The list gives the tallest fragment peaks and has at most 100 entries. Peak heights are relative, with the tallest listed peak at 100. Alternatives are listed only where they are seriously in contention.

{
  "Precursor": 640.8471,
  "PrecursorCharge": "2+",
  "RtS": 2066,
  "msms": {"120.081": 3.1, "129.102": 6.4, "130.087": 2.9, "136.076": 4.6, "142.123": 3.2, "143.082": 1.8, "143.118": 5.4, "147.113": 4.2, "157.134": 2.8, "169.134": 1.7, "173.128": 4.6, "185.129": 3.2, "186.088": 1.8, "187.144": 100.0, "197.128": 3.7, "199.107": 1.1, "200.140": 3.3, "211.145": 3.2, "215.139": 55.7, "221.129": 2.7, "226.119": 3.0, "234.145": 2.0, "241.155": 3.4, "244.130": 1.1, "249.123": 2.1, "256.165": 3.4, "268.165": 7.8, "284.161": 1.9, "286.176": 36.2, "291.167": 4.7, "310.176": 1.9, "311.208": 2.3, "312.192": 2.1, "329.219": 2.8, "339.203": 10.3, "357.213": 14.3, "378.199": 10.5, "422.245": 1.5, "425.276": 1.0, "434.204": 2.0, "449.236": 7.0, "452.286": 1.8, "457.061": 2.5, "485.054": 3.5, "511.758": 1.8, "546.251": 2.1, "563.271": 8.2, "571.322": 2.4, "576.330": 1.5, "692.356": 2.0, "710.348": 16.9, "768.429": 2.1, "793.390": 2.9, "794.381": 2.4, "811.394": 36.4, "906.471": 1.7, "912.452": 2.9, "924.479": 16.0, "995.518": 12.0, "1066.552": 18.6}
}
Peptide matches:
1) TLAAITFNASGSK - firm, 99%
Chemical formula: C56H93N15O19 | Theoretical neutral mass: 1279.6772 Da | Matched intensity: 84% | Source protein: WD repeat domain phosphoinositide-interacting protein 1 (WIPI1, Q5MNZ9) | Species: Homo sapiens | Measured neutral mass: 1279.680 Da
Identified fragments:
- 120.081: immonium F
- 129.102: y1-H2O
- 130.087: y1-NH3
- 143.082: internal-AA
- 147.113: y1
- 157.134: internal-LA-CO
- 185.129: internal-LA
- 186.088: internal-NA
- 187.144: a2
- 197.128: b2-H2O
- 215.139: b2
- 221.129: internal-TF-CO
- 234.145: y2
- 249.123: internal-TF
- 256.165: internal-LAA
- 268.165: b3-H2O
- 286.176: b3
- 291.167: y3
- 329.219: a4
- 339.203: b4-H2O
- 357.213: b4
- 378.199: y4
- 434.204: internal-TFNA
- 449.236: y5
- 452.286: b5-H2O
- 546.251: y6-NH3
- 710.348: y7
- 793.390: y8-H2O
- 811.394: y8
- 906.471: y9-H2O
- 924.479: y9
- 995.518: y10
- 1066.552: y11

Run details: Sampled organism(s): Homo sapiens. Method used for fragmentation: HCD.